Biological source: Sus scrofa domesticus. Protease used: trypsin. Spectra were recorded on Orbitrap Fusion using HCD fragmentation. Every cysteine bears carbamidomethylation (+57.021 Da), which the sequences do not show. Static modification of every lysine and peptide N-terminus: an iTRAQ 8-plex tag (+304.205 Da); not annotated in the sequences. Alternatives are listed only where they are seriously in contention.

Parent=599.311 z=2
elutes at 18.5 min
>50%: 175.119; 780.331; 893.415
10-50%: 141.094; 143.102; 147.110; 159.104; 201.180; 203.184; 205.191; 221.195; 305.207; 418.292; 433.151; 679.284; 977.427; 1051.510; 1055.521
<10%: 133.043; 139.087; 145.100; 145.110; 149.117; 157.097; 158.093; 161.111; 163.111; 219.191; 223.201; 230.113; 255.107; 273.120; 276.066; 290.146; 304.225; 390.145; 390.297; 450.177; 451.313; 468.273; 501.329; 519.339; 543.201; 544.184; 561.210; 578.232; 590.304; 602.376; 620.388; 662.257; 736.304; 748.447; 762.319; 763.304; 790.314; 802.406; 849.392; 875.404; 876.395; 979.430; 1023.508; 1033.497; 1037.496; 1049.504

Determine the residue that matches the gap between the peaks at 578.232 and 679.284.
The spacing of 101.052 matches threonine (T), whose residue mass is 101.048.

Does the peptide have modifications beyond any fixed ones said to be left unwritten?
None to report.

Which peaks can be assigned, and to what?
- 175.119: y1
- 290.146: y2
- 450.177: y3
- 578.232: y4
- 679.284: y5
- 780.331: y6
- 418.292: b1
- 519.339: b2
- 620.388: b3
- 748.447: b4
- 1023.508: b6
- 158.093: y1-NH3
- 273.120: y2-NH3
- 433.151: y3-NH3
- 561.210: y4-NH3
- 662.257: y5-NH3
- 762.319: y6-H2O
- 763.304: y6-NH3
- 501.329: b2-H2O
- 602.376: b3-H2O
- 390.297: a1
- 590.304: precursor-H2O++
- 390.145: TQC internal
- 133.043: imm. C(cam)

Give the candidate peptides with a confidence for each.
LTTQCDR
Certainty: 0.99

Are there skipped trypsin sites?
Missed cleavages: none.

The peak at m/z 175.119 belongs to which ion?
The annotation at m/z 175.119 is y1, which stands for the last residue (R), charge 1+.

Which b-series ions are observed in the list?
b1, b2, b3, b4 and b6.